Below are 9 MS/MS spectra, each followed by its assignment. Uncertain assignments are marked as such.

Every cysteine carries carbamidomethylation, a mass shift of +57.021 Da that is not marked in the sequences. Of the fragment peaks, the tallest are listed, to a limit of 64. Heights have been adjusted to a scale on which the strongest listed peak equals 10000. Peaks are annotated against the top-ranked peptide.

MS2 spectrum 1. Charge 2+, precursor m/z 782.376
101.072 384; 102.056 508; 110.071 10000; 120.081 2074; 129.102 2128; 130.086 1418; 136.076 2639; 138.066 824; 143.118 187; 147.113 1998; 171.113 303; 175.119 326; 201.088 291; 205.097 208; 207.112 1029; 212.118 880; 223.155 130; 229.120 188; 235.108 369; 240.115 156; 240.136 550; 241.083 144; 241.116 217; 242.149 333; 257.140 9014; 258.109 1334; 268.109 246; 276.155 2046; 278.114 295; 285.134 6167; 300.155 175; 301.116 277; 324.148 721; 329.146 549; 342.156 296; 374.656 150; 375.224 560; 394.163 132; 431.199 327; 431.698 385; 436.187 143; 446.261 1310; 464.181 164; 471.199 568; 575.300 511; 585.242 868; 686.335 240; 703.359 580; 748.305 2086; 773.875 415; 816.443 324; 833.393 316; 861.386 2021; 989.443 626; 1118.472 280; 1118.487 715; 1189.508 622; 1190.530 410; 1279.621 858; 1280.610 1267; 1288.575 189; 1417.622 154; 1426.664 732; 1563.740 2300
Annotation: -
Proposed sequence: no reliable match
Neutral mass: 1562.737 Da

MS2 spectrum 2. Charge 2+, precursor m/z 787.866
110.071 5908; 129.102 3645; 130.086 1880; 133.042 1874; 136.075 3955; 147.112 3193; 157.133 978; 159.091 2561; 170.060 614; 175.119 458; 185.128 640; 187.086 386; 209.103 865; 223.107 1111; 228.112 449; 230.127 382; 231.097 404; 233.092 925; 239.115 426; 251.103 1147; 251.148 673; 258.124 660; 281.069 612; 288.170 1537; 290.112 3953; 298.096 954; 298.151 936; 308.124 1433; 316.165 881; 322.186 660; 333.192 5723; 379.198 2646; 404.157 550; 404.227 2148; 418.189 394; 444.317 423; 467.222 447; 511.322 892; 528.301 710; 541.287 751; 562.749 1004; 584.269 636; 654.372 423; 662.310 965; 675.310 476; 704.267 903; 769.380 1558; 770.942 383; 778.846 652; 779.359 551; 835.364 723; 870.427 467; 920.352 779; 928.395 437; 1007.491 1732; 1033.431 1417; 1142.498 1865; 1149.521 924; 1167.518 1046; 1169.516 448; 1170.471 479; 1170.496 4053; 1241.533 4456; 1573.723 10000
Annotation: -
Proposed sequence: no reliable match
Neutral mass: 1573.717 Da

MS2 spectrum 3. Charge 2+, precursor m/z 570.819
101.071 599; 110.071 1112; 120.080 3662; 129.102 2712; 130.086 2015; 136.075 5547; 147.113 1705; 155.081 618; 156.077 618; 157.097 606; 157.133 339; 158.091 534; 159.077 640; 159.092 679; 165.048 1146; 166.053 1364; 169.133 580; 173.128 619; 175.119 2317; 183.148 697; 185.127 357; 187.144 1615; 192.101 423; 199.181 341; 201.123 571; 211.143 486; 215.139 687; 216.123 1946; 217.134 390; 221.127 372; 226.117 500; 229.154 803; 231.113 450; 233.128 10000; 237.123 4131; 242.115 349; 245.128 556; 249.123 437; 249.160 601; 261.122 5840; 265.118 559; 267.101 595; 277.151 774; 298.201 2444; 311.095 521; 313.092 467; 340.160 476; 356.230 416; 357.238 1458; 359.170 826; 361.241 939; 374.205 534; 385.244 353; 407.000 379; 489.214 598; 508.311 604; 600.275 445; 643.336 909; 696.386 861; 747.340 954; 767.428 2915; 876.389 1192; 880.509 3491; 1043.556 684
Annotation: -
Proposed sequence: none found
Neutral mass: 1139.623 Da

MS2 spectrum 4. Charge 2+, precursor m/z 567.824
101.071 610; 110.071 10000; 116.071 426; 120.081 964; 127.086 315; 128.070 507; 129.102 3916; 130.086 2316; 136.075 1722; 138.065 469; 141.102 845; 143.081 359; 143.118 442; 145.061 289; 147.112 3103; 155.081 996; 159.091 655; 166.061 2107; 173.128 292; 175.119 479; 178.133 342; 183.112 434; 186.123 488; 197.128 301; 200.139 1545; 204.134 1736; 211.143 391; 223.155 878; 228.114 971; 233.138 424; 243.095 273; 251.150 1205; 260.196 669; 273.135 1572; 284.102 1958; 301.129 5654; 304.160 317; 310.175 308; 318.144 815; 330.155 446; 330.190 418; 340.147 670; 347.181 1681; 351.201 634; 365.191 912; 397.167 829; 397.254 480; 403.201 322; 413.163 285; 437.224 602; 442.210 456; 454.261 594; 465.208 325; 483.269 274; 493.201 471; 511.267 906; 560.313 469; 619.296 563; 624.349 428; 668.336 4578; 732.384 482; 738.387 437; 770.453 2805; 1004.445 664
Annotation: 147.112 [y1 +K], 260.196 [y2 +I], 397.254 [y3 +H], 560.313 [y4 +Y], 770.453 [y6 +PI], 454.261 [y7 2+ +H], 365.191 [b3 +NIH], 738.387 [b6 +PIY], 129.102 [y1-H2O], 130.086 [y1-NH3], 347.181 [b3-H2O], 200.139 [a2], 511.267 [int. HPIY], 624.349 [int. PIYHI], 110.071 [imm(H)], 136.075 [imm(Y)]
Proposed sequence: NIHPIYHIK
P(correct): 90%
Could also be: none
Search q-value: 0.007 | Neutral mass: 1133.633 Da | Residues whose order the peaks leave open: N1-I2, P4-I5

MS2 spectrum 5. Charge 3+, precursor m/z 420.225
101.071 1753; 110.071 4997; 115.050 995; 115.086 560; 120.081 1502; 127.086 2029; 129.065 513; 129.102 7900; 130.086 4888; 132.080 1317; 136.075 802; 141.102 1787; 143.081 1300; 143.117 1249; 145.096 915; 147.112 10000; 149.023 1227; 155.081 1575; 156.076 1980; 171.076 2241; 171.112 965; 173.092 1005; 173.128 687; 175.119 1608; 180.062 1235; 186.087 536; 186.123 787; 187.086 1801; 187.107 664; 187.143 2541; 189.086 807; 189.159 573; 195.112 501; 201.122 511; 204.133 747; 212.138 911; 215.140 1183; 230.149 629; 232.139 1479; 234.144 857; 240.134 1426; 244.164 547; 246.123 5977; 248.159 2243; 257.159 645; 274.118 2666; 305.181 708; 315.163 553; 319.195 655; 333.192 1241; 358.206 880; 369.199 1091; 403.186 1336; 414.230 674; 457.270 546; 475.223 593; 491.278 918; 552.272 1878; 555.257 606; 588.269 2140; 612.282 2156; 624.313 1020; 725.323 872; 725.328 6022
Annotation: -
Proposed sequence: unassigned
Neutral mass: 1257.653 Da

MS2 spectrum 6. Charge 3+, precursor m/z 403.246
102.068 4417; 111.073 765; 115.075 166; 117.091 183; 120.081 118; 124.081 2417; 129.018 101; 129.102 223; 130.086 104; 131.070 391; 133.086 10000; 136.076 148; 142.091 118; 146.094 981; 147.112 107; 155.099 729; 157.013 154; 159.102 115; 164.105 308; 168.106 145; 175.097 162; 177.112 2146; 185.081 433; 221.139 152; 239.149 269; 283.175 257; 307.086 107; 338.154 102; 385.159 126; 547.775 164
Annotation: -
Proposed sequence: not identified
Neutral mass: 1206.716 Da

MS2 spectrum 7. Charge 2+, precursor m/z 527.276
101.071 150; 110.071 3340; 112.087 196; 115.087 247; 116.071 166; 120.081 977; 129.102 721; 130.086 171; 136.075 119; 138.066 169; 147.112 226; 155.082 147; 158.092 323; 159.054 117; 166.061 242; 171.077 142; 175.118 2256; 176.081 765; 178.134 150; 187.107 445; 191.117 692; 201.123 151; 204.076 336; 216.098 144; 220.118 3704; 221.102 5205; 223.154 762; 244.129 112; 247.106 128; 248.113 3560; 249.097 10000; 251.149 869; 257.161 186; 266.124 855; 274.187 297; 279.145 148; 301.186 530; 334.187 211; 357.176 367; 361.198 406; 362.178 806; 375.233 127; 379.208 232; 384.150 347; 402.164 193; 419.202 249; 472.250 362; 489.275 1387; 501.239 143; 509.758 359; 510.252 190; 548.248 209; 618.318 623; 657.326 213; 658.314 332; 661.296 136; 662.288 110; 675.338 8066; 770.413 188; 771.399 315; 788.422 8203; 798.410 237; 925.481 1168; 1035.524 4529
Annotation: 147.112 [y1 +K], 489.275 [y4 +NDL], 675.338 [y5 +W], 788.422 [y6 +L], 925.481 [y7 +H], 266.124 [b2 +QH], 379.208 [b3 +L], 129.102 [y1-H2O], 130.086 [y1-NH3], 657.326 [y5-H2O], 658.314 [y5-NH3], 770.413 [y6-H2O], 771.399 [y6-NH3], 248.113 [b2-H2O], 249.097 [b2-NH3], 361.198 [b3-H2O], 362.178 [b3-NH3], 101.071 [a1], 223.154 [int. HL-CO], 251.149 [int. HL], 110.071 [imm(H)]
Proposed sequence: QHLWNDLK
P(correct): 65%
Could also be: none
Neutral mass: 1052.537 Da

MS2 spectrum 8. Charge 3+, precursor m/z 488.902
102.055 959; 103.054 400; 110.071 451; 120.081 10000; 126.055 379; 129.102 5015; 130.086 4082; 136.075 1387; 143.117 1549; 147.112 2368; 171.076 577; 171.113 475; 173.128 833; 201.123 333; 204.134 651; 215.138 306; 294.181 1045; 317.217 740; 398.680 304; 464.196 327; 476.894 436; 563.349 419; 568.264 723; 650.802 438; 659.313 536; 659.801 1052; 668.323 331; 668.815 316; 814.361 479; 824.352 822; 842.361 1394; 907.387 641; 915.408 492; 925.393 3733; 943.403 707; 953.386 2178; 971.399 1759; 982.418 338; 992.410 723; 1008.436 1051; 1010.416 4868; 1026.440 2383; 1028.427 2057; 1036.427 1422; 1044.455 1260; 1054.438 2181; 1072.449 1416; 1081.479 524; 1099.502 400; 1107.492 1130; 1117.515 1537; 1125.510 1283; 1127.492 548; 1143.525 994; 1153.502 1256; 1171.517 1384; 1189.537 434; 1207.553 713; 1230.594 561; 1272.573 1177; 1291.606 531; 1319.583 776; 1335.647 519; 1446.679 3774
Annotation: -
Proposed sequence: unknown
Neutral mass: 1463.684 Da

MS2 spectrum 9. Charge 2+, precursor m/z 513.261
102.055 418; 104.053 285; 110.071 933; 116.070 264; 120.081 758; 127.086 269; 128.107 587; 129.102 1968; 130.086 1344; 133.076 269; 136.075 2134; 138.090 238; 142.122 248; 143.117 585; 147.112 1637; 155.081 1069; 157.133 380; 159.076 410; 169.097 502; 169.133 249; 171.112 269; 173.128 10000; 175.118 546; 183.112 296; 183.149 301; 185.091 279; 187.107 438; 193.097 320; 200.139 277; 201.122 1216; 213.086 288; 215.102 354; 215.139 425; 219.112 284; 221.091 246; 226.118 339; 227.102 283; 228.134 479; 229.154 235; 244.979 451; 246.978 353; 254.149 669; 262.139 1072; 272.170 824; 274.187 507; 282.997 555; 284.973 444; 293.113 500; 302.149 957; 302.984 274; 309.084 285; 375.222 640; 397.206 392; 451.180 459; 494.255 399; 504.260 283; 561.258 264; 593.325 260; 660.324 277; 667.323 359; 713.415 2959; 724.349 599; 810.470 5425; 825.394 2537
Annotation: 147.112 [y1 +K], 262.139 [y2 +D], 375.222 [y3 +L], 504.260 [y4 +E], 667.323 [y5 +Y], 724.349 [y6 +G], 825.394 [y7 +T], 201.122 [b2 +SI], 129.102 [y1-H2O], 130.086 [y1-NH3], 183.112 [b2-H2O], 173.128 [a2], 159.076 [int. TG], 193.097 [int. GY-CO], 215.139 [int. IT], 221.091 [int. GY], 293.113 [int. YE], 451.180 [int. TGYE], 102.055 [imm(E)], 136.075 [imm(Y)]
Proposed sequence: SITGYELDK
P(correct): 98%
Could also be: none
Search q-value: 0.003 | Neutral mass: 1024.507 Da | Residues whose order the peaks leave open: S1-I2

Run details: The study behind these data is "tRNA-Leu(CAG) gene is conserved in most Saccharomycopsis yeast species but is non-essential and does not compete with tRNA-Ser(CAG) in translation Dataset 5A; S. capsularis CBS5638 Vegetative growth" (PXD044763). Derived from Saccharomycopsis capsularis. The sample was digested using trypsin. Acquired on Q Exactive. Multiply charged fragments may be listed at their singly charged m/z, since the data were charge-deconvoluted.